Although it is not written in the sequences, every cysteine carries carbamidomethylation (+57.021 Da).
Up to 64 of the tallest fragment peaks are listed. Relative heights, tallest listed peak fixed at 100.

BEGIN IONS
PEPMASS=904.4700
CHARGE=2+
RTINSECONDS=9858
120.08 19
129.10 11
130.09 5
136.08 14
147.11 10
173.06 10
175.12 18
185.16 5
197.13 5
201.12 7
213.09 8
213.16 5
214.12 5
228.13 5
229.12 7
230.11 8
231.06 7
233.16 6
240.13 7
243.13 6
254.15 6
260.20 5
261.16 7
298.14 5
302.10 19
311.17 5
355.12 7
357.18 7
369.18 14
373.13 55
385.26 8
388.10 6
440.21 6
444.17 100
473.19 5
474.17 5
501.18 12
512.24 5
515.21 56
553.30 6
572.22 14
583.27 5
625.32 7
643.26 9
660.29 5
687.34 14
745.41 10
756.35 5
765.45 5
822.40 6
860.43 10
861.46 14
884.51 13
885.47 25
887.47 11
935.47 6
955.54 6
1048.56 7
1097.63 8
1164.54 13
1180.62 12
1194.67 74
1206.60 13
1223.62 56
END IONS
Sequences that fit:
1) (+43.01)-EEAAAVPAAAPDDLALLK	very high
Molecular formula: C79H130N20O28 | Protein: Protein LYRIC (MTDH, Q86UE4) | Protein positions: 90-107 | Protein's organism: Homo sapiens
Matched peaks: 444.17 b4; 1194.67 y12; 515.21 b5; 373.13 b3; 302.10 b2; 884.51 y8; 129.10 y1-H2O; 147.11 y1; 173.06 b1; 213.09 internal PD; 201.12 internal DL-CO; 229.12 internal DL; 355.12 b3-H2O; 625.32 internal PDDLAL; 231.06 internal DD; 240.13 internal PAA; 955.54 y9; 311.17 internal PAAA; 130.09 y1-NH3; 260.20 y2; 197.13 internal VP; 214.12 internal AAA; 512.24 internal PDDLA

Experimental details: The analysed material came from Homo sapiens. Conditions of this sample: run type: fraction series; strain: HEK293; material: cells; dose: 250 µg peptide; fraction: 01. Proteins were cut into peptides with trypsin. The peptide ions were fragmented by HCD.